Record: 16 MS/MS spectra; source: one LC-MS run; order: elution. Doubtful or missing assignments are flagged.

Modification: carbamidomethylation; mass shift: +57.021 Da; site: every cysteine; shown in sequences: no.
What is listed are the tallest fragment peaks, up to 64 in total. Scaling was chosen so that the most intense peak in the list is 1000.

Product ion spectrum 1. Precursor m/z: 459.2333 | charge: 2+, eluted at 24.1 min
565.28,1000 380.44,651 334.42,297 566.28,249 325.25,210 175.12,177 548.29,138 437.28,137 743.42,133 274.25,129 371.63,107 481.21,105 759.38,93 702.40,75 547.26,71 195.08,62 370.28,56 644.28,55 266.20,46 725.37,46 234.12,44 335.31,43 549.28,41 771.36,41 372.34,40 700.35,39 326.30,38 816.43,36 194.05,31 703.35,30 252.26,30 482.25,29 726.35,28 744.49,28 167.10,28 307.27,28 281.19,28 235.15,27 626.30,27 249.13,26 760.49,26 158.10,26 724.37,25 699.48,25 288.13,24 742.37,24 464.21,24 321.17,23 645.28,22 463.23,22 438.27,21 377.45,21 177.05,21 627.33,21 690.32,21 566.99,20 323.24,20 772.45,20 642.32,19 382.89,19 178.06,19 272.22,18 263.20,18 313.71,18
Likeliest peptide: TGGHQYVR
P(correct): 99%
Ion assignments:
565.28,1000 [y(4)] 380.44,651 [y(6)^2] 334.42,297 [none] 566.28,249 [y(4) iso1] 325.25,210 [a(4)] 175.12,177 [y(1)] 548.29,138 [y(4)-17] 437.28,137 [y(3)] 743.42,133 [b(7)] 274.25,129 [y(2)] 371.63,107 [none] 481.21,105 [b(5)] 759.38,93 [y(6)] 702.40,75 [y(5)] 547.26,71 [y(4)-18] 195.08,62 [none] 370.28,56 [none] 644.28,55 [b(6)] 266.20,46 [none] 725.37,46 [b(7)-18] 234.12,44 [none] 335.31,43 [none] 549.28,41 [y(4)-17 iso1] 771.36,41 [none] 372.34,40 [none] 700.35,39 [none] 326.30,38 [none] 816.43,36 [y(7)] 194.05,31 [none] 703.35,30 [y(5) iso1] 252.26,30 [none] 482.25,29 [b(5) iso1] 726.35,28 [none] 744.49,28 [b(7) iso1] 167.10,28 [none] 307.27,28 [none] 281.19,28 [none] 235.15,27 [none] 626.30,27 [b(6)-18] 249.13,26 [none] 760.49,26 [y(6) iso1] 158.10,26 [y(1)-17] 724.37,25 [none] 699.48,25 [none] 288.13,24 [none] 742.37,24 [y(6)-17] 464.21,24 [b(5)-17] 321.17,23 [none] 645.28,22 [b(6) iso1] 463.23,22 [b(5)-18] 438.27,21 [y(3) iso1] 377.45,21 [none] 177.05,21 [none] 627.33,21 [none] 690.32,21 [none] 566.99,20 [none] 323.24,20 [none] 772.45,20 [none] 642.32,19 [none] 382.89,19 [none] 178.06,19 [none] 272.22,18 [none] 263.20,18 [none] 313.71,18 [none]

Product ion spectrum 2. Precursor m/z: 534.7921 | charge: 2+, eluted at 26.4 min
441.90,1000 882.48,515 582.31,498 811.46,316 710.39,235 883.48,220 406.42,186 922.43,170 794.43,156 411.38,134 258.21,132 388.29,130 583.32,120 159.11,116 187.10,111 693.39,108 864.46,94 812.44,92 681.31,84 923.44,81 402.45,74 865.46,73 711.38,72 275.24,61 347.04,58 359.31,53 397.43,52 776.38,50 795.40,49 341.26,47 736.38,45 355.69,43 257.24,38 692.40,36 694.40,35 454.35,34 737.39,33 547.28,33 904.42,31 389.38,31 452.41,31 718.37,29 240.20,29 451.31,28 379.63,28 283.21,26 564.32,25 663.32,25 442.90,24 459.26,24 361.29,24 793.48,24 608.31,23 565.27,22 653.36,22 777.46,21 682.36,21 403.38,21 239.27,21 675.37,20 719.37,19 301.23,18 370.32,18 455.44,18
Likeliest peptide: none found

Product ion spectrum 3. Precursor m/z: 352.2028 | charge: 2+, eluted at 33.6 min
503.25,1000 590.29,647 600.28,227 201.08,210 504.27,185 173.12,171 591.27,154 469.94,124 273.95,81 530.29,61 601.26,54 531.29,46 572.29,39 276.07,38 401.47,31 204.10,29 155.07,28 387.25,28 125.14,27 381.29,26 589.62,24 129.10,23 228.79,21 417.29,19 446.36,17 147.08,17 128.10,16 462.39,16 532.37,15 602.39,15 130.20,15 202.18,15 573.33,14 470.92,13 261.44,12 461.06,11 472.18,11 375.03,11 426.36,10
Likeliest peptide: LSGEIGK
P(correct): 95%
Ion assignments:
503.25,1000 [y(5)] 590.29,647 [y(6)] 600.28,227 [none] 201.08,210 [b(2)] 504.27,185 [y(5) iso1] 173.12,171 [a(2)] 591.27,154 [y(6) iso1] 469.94,124 [none] 273.95,81 [none] 530.29,61 [none] 601.26,54 [none] 531.29,46 [none] 572.29,39 [y(6)-18] 276.07,38 [none] 401.47,31 [none] 204.10,29 [y(2)] 155.07,28 [none] 387.25,28 [b(4)] 125.14,27 [none] 381.29,26 [none] 589.62,24 [none] 129.10,23 [y(1)-18] 228.79,21 [none] 417.29,19 [none] 446.36,17 [none] 147.08,17 [none] 128.10,16 [none] 462.39,16 [none] 532.37,15 [none] 602.39,15 [none] 130.20,15 [none] 202.18,15 [none] 573.33,14 [none] 470.92,13 [none] 261.44,12 [none] 461.06,11 [none] 472.18,11 [none] 375.03,11 [none] 426.36,10 [none]

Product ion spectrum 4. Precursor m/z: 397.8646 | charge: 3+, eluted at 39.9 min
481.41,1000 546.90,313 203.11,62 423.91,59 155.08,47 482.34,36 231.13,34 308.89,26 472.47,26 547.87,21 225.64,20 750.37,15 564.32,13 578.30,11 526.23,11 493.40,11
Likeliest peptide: VMPPM[Oxidation]SRTEK
P(correct): 60%
Ion assignments:
481.41,1000 [y(8)^2] 546.90,313 [y(9)^2] 203.11,62 [a(2)] 423.91,59 [y(7)-18^2] 155.08,47 [none] 482.34,36 [none] 231.13,34 [b(2)] 308.89,26 [none] 472.47,26 [y(8)-18^2] 547.87,21 [none] 225.64,20 [none] 750.37,15 [none] 564.32,13 [none] 578.30,11 [none] 526.23,11 [none] 493.40,11 [none]

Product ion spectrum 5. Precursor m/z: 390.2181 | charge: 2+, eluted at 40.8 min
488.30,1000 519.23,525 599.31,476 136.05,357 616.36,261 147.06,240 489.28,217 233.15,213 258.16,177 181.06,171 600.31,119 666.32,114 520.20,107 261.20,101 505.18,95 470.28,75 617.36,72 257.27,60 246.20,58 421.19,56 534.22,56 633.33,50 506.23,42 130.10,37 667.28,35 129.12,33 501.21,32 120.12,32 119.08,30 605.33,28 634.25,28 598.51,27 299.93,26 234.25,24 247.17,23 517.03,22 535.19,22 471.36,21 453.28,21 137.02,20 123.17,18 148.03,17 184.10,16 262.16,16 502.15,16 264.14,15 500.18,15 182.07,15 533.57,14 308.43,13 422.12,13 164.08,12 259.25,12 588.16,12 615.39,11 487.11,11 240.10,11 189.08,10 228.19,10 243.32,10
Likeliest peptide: none found

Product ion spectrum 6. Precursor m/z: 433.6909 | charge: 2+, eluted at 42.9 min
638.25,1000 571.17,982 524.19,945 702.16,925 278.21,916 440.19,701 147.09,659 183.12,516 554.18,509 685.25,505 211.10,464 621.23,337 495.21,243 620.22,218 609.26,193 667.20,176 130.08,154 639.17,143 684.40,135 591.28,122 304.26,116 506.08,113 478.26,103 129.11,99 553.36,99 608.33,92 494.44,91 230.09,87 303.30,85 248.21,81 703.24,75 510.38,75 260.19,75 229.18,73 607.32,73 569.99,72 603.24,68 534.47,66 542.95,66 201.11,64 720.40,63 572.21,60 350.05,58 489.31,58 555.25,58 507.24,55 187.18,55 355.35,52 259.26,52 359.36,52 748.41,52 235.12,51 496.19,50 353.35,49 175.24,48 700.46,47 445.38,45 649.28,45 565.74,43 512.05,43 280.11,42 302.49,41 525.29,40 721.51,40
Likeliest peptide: EVNDMMK
P(correct): 70%
Ion assignments:
638.25,1000 [y(5)] 571.17,982 [b(5)-18] 524.19,945 [y(4)] 702.16,925 [b(6)-18] 278.21,916 [y(2)] 440.19,701 [b(4)-18] 147.09,659 [y(1)] 183.12,516 [none] 554.18,509 [none] 685.25,505 [none] 211.10,464 [b(2)-18] 621.23,337 [none] 495.21,243 [none] 620.22,218 [y(5)-18] 609.26,193 [none] 667.20,176 [none] 130.08,154 [y(1)-17] 639.17,143 [y(5) iso1] 684.40,135 [none] 591.28,122 [none] 304.26,116 [none] 506.08,113 [none] 478.26,103 [none] 129.11,99 [y(1)-18] 553.36,99 [none] 608.33,92 [none] 494.44,91 [none] 230.09,87 [none] 303.30,85 [none] 248.21,81 [none] 703.24,75 [none] 510.38,75 [none] 260.19,75 [y(2)-18] 229.18,73 [b(2)] 607.32,73 [none] 569.99,72 [none] 603.24,68 [none] 534.47,66 [none] 542.95,66 [none] 201.11,64 [a(2)] 720.40,63 [none] 572.21,60 [none] 350.05,58 [none] 489.31,58 [none] 555.25,58 [none] 507.24,55 [none] 187.18,55 [none] 355.35,52 [none] 259.26,52 [none] 359.36,52 [none] 748.41,52 [none] 235.12,51 [none] 496.19,50 [none] 353.35,49 [none] 175.24,48 [none] 700.46,47 [none] 445.38,45 [none] 649.28,45 [none] 565.74,43 [none] 512.05,43 [none] 280.11,42 [none] 302.49,41 [none] 525.29,40 [y(4) iso1] 721.51,40 [none]

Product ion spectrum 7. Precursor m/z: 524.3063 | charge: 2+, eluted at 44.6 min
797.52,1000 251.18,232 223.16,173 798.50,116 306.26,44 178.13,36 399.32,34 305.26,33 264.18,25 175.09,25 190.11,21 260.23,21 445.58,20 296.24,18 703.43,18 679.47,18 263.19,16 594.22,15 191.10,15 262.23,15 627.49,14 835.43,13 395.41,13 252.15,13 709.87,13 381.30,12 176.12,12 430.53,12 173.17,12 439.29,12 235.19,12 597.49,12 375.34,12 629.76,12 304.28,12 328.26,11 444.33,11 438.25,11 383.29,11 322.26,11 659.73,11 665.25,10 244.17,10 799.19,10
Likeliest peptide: unassigned

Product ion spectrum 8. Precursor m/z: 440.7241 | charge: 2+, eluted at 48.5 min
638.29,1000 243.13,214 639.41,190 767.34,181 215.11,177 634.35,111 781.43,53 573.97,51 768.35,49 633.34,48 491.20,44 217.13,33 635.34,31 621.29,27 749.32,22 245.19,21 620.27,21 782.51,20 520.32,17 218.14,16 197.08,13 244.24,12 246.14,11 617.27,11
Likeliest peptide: IEFNTEK
P(correct): 75%
Ion assignments:
638.29,1000 [y(5)] 243.13,214 [b(2)] 639.41,190 [y(5) iso1] 767.34,181 [y(6)] 215.11,177 [a(2)] 634.35,111 [none] 781.43,53 [none] 573.97,51 [none] 768.35,49 [y(6) iso1] 633.34,48 [none] 491.20,44 [y(4)] 217.13,33 [none] 635.34,31 [none] 621.29,27 [y(5)-17] 749.32,22 [y(6)-18] 245.19,21 [none] 620.27,21 [y(5)-18] 782.51,20 [none] 520.32,17 [none] 218.14,16 [none] 197.08,13 [none] 244.24,12 [none] 246.14,11 [none] 617.27,11 [none]

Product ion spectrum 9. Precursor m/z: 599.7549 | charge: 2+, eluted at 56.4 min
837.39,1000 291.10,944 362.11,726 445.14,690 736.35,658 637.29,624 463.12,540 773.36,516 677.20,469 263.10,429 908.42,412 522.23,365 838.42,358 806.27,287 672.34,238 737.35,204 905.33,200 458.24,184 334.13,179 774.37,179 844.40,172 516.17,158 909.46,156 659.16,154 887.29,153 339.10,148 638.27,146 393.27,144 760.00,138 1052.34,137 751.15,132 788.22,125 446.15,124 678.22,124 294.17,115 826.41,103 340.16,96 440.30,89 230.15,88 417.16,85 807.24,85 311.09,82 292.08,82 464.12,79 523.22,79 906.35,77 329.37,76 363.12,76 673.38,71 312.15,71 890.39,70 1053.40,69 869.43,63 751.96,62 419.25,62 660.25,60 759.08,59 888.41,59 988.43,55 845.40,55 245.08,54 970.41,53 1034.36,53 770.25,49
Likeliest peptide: no peptide assigned

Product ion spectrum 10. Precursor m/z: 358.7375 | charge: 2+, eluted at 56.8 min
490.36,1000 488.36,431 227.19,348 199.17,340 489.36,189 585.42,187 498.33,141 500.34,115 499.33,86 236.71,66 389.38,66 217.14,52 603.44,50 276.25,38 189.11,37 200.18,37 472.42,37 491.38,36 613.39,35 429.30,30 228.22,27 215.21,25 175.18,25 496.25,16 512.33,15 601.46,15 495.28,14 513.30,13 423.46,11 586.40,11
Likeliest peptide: LIGKSAK
P(correct): 80%
Ion assignments:
490.36,1000 [y(5)] 488.36,431 [none] 227.19,348 [b(2)] 199.17,340 [a(2)] 489.36,189 [none] 585.42,187 [y(6)-18] 498.33,141 [none] 500.34,115 [none] 499.33,86 [none] 236.71,66 [none] 389.38,66 [none] 217.14,52 [y(4)^2] 603.44,50 [y(6)] 276.25,38 [none] 189.11,37 [none] 200.18,37 [none] 472.42,37 [y(5)-18] 491.38,36 [y(5) iso1] 613.39,35 [none] 429.30,30 [none] 228.22,27 [none] 215.21,25 [none] 175.18,25 [none] 496.25,16 [none] 512.33,15 [none] 601.46,15 [none] 495.28,14 [none] 513.30,13 [none] 423.46,11 [none] 586.40,11 [none]

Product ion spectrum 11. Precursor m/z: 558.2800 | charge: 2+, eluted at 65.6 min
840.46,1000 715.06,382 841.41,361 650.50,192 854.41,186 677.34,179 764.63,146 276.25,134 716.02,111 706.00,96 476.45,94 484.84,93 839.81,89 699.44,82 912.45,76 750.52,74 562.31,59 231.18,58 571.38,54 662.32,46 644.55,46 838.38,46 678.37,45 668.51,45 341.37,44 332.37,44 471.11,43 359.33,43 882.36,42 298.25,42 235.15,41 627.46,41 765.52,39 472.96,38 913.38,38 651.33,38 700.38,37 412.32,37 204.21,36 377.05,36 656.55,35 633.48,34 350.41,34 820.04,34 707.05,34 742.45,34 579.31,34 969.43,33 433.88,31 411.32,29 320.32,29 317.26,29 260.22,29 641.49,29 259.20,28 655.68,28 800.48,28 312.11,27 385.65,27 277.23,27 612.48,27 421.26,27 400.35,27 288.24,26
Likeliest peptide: FKYDNMIGK
P(correct): 95%
Ion assignments:
840.46,1000 [y(7)] 715.06,382 [none] 841.41,361 [y(7) iso1] 650.50,192 [none] 854.41,186 [none] 677.34,179 [y(6)] 764.63,146 [none] 276.25,134 [b(2)] 716.02,111 [none] 706.00,96 [none] 476.45,94 [none] 484.84,93 [y(8)^2] 839.81,89 [none] 699.44,82 [none] 912.45,76 [b(7)] 750.52,74 [none] 562.31,59 [y(5)] 231.18,58 [none] 571.38,54 [none] 662.32,46 [none] 644.55,46 [none] 838.38,46 [none] 678.37,45 [y(6) iso1] 668.51,45 [none] 341.37,44 [none] 332.37,44 [none] 471.11,43 [none] 359.33,43 [none] 882.36,42 [none] 298.25,42 [none] 235.15,41 [none] 627.46,41 [none] 765.52,39 [none] 472.96,38 [none] 913.38,38 [b(7) iso1] 651.33,38 [none] 700.38,37 [none] 412.32,37 [none] 204.21,36 [y(2)] 377.05,36 [none] 656.55,35 [none] 633.48,34 [none] 350.41,34 [none] 820.04,34 [none] 707.05,34 [none] 742.45,34 [none] 579.31,34 [none] 969.43,33 [b(8)] 433.88,31 [none] 411.32,29 [a(3)] 320.32,29 [none] 317.26,29 [y(3)] 260.22,29 [none] 641.49,29 [none] 259.20,28 [b(2)-17] 655.68,28 [none] 800.48,28 [none] 312.11,27 [none] 385.65,27 [none] 277.23,27 [none] 612.48,27 [none] 421.26,27 [b(3)-18] 400.35,27 [none] 288.24,26 [none]

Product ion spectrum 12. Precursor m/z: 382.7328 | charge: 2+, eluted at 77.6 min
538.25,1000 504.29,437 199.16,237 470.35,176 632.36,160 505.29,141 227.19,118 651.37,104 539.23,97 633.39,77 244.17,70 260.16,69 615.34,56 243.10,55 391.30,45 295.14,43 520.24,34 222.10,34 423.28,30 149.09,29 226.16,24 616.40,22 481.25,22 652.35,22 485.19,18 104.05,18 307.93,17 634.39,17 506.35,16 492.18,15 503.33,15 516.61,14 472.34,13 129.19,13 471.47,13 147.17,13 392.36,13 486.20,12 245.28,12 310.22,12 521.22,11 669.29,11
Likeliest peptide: no peptide assigned

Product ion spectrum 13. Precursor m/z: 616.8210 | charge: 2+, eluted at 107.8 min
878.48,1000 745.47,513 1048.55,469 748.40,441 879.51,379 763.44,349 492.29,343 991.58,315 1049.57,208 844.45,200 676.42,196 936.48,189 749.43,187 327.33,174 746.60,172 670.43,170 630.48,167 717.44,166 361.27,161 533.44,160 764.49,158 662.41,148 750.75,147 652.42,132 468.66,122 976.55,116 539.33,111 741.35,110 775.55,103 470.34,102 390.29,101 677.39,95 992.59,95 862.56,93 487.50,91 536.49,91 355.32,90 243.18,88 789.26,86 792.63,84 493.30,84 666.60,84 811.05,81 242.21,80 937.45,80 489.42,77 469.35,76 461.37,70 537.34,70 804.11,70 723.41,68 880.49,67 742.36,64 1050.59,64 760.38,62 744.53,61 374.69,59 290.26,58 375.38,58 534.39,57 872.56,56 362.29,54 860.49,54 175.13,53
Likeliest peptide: no peptide assigned

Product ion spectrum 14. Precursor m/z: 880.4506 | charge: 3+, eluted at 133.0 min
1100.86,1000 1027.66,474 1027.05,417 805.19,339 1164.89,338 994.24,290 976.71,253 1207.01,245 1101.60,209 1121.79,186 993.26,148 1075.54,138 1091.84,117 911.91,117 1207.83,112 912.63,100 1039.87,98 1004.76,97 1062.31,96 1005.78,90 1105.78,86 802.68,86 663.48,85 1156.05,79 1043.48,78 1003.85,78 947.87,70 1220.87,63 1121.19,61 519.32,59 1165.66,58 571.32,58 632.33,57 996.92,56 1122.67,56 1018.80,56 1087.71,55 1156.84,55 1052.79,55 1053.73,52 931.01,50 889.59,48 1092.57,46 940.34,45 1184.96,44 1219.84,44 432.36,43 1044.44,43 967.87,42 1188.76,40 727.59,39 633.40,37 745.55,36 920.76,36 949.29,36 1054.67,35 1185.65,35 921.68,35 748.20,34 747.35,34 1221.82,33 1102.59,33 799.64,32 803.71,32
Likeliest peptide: no confident match

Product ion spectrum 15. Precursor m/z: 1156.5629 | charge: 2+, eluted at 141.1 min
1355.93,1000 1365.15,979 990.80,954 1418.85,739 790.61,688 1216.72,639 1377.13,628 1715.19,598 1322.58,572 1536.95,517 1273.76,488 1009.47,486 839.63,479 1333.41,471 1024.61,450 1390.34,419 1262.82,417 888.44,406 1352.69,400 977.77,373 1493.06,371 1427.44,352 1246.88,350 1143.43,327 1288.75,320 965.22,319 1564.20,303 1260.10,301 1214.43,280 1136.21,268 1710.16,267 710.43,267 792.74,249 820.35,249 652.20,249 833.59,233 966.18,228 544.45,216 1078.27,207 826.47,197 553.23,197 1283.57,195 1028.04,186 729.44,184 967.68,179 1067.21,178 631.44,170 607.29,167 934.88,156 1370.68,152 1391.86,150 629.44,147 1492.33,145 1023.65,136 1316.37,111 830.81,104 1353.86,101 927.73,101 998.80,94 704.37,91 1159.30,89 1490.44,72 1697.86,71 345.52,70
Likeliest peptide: unknown

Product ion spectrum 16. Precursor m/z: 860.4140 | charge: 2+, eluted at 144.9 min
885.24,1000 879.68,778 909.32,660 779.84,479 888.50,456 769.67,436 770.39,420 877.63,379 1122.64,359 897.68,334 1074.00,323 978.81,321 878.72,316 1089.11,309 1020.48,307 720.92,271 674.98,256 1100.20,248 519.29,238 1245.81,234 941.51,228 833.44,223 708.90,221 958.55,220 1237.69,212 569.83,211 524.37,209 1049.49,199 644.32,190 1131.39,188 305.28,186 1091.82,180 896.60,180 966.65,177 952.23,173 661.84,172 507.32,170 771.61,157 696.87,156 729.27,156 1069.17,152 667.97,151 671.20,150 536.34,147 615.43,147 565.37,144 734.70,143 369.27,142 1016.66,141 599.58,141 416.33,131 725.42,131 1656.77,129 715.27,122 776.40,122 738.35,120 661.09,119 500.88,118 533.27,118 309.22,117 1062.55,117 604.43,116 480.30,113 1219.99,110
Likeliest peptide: no confident match

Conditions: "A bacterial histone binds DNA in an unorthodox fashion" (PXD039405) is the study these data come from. Sample conditions: organism: Bdellovibrio bacteriovorus; material: cells; extract: sucrose gradient top fraction (soluble cytosolic proteins); method: LTQ Orbitrap Velos, CID, 120 min stepped gradient. Proteolysis was carried out with trypsin. Tandem mass spectra were obtained by CID. Fragment masses are of low resolution, good to about 0.5 m/z.